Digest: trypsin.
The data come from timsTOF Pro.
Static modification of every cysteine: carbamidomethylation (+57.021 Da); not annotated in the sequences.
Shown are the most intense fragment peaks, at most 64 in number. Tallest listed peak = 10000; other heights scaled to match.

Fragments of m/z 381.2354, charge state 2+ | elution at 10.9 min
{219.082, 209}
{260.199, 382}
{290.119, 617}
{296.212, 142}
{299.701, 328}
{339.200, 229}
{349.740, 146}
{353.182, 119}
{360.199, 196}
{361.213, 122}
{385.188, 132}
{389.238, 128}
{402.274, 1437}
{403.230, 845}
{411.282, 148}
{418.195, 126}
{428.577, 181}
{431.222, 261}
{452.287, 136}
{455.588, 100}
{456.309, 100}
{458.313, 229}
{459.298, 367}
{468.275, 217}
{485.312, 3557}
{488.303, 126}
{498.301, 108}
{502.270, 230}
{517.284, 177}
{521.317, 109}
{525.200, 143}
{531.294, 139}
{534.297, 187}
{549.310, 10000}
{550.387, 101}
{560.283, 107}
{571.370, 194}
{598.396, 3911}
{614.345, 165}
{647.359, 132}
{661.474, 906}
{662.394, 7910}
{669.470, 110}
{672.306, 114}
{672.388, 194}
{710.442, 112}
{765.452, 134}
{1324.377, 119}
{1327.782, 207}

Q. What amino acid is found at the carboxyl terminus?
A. Lysine, written K.

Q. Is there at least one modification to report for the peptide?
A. Yes. Reportable: oxidation on M3.

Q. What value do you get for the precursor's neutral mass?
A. That works out to 760.456 Da: (m/z − 1.00728) × 2.

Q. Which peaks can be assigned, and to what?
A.
219.082 M[+15.9949]A internal
260.199 y2
290.119 M[+15.9949]AA internal
360.199 b3
402.274 y4
485.312 y5-64
502.270 b5
549.310 y5
598.396 y6-64
662.394 y6

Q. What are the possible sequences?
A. VIM[+15.9949]AALK
Certainty: 0.95
Other candidates: none in contention

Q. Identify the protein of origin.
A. Annexin (L916_18108, W2I5D1), residues 260 to 266; it is shared, with other genes numbering 3.

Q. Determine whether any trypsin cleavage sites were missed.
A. Missed sites: 0.

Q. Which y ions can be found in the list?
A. y2, y4, y5 and y6.

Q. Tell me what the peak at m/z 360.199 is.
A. Ion b3 is the peak at m/z 360.199: the first 3 residues (VIM), charge 1+.